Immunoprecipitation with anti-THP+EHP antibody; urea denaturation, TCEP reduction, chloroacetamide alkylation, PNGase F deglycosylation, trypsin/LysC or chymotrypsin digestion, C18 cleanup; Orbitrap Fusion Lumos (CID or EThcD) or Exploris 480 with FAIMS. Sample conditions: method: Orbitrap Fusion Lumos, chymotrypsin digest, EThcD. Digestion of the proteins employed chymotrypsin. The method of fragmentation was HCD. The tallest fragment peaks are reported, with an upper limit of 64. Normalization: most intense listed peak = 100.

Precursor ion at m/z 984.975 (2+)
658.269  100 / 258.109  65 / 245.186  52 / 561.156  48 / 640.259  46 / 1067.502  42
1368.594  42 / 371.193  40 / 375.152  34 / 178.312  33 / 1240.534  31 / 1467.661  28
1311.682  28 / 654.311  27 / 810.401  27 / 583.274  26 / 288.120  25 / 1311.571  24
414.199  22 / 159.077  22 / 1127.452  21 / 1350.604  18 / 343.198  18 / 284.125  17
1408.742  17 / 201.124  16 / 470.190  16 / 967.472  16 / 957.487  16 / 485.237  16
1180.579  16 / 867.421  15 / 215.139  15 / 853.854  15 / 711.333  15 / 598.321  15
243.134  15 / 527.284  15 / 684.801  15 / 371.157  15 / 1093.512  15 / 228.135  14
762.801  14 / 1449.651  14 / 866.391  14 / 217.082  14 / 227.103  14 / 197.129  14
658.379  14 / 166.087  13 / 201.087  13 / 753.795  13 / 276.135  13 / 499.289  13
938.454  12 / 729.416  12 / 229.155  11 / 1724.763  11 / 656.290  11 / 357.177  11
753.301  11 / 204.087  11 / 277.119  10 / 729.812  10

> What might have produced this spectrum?
SAESPDAPEENIAGVGAEIL (99%)

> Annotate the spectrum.
159.077 b2; 228.135 internal AGV; 245.186 y2; 258.109 internal GAE; 284.125 internal PDA; 288.120 b3; 357.177 internal ENI; 371.157 internal SPDA; 371.193 internal GAEI; 375.152 b4; 470.190 internal PEEN; 583.274 internal PEENI; 640.259 b7-18; 654.311 internal PEENIA; 658.269 b7; 658.379 y7; 729.416 y8; 1127.452 b11; 1240.534 b12; 1311.571 b13; 1311.682 y13; 1368.594 b14; 1449.651 b15-18; 1467.661 b15; 1724.763 b18